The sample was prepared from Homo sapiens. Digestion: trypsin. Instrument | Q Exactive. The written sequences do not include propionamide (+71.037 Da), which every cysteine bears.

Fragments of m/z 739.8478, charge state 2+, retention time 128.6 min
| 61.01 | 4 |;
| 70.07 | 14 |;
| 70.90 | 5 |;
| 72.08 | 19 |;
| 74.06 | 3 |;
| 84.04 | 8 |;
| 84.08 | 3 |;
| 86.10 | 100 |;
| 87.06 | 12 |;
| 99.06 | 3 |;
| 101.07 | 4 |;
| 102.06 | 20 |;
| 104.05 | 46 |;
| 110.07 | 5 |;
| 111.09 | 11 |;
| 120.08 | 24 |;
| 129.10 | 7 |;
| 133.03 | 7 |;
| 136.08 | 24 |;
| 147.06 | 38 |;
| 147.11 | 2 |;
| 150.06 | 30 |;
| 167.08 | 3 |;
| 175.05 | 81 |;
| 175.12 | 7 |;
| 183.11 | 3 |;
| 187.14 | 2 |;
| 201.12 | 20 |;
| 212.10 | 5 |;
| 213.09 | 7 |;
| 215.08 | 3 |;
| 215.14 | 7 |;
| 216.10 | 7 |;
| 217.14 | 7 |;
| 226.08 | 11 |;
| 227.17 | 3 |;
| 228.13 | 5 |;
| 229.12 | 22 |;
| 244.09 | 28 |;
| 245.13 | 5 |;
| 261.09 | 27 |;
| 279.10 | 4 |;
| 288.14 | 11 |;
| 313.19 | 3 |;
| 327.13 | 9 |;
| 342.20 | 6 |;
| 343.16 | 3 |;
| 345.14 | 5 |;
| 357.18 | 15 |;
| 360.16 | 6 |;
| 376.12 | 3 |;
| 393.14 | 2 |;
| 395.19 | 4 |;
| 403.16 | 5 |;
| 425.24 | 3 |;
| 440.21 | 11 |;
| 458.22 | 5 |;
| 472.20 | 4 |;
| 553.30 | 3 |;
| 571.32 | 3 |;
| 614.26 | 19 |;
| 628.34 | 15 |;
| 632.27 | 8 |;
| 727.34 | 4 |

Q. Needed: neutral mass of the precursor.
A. Computed: 1477.681 Da. Method: (m/z − 1.00728) × 2.

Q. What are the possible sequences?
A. (carb)-MLDQTLLDLNEM
Match confidence: 90%

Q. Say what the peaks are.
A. y1 at 150.06; y2 at 279.10; y3 at 393.14; b1 at 175.05; b2 at 288.14; b3 at 403.16; b5 at 632.27; y2-H2O at 261.09; y3-NH3 at 376.12; b5-H2O at 614.26; b6-H2O at 727.34; a1 at 147.06; int(TL-CO) at 187.14; int(LD-CO) at 201.12; int(TL) at 215.14; int(DQ-CO) at 216.10; int(LL) at 227.17; int(LN) at 228.13; int(LD) at 229.12; int(DQ) at 244.09; int(DQT-H2O) at 327.13; int(LLD) at 342.20; int(DLN) at 343.16; int(DQT) at 345.14; int(LDQ) at 357.18; int(LDQT) at 458.22; int(DLNE) at 472.20; immonium T at 74.06; immonium E-H2O at 84.04; immonium L/I at 86.10; immonium N at 87.06; immonium Q at 101.07; immonium E at 102.06; immonium M at 104.05

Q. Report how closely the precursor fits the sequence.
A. The computed m/z is 739.8469; the error is therefore +1.2 ppm.

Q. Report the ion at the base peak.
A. That peak, m/z 86.10, is immonium L/I: the immonium ion of leucine or isoleucine.

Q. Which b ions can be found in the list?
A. b1, b2, b3 and b5.